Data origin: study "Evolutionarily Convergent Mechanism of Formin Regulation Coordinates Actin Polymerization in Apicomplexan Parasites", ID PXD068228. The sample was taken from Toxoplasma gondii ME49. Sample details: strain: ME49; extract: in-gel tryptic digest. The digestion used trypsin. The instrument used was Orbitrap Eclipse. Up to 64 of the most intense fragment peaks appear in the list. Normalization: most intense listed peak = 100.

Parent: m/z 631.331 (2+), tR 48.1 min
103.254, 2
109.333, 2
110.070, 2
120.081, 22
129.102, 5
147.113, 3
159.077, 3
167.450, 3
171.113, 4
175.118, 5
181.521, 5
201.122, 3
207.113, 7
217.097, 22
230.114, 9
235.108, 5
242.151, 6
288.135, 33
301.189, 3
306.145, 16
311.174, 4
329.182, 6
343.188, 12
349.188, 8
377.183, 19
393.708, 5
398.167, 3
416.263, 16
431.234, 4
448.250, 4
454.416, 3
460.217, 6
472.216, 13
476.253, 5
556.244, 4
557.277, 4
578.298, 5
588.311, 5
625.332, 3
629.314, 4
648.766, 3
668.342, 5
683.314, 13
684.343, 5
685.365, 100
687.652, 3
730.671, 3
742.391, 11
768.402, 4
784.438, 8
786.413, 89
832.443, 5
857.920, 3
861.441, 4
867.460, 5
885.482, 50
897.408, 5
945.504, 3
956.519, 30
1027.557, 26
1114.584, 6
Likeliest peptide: FSAAVTPGDQLR, probability 0.99
PTMs: none
Bond coverage: 9 of 11
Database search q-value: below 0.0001
Protein match: MaoC family domain-containing protein (TGME49_229140, A0A125YVZ4)
Location: 263-274
Taxon: Toxoplasma gondii
Matched peaks:
120.081	imm F
159.077	internal-SA
171.113	internal-AV
175.118	y1
207.113	a2
217.097	b2-H2O
230.114	internal-SAA
235.108	b2
242.151	internal-QL
288.135	b3-H2O
306.145	b3
329.182	internal-SAAV
343.188	y6++
349.188	a4
377.183	b4
393.708	y7++
398.167	internal-PGDQ
416.263	y3
476.253	b5
588.311	y5
668.342	y6-NH3
685.365	y6
768.402	y7-H2O
786.413	y7
885.482	y8
956.519	y9
1027.557	y10
1114.584	y11